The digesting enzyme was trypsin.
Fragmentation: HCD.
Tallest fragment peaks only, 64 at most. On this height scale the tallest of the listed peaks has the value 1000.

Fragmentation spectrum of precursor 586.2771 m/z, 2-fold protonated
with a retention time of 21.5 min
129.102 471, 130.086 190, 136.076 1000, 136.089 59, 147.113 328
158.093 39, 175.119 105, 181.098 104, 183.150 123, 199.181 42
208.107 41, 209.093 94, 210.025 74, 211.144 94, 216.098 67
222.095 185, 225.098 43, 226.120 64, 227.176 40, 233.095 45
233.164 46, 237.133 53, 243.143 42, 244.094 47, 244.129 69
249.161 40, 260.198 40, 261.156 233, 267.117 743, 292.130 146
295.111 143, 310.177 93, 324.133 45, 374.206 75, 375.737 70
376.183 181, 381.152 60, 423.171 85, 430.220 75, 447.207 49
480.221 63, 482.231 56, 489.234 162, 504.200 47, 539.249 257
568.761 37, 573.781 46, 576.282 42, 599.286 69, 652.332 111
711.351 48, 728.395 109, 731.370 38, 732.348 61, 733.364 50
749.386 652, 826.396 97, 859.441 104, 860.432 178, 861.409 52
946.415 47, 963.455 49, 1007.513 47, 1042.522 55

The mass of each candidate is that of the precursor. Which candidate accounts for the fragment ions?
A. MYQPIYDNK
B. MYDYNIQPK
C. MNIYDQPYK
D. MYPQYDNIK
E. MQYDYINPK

A

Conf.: almost certain, 99%
Interpreted peaks: 129.102 = y1-18 | 130.086 = y1-17 | 136.076 = imm Y | 147.113 = y1 | 183.150 = internal-PI-28 | 211.144 = internal-PI | 226.120 = internal-QP | 244.129 = y2-17 | 261.156 = y2 | 267.117 = a2 | 292.130 = internal-YQ | 295.111 = b2 | 374.206 = internal-PIY | 376.183 = y3 | 423.171 = b3 | 430.220 = y7-18(2+) | 489.234 = internal-PIYD | 539.249 = y4 | 652.332 = y5 | 731.370 = y6-18 | 749.386 = y6 | 859.441 = y7-18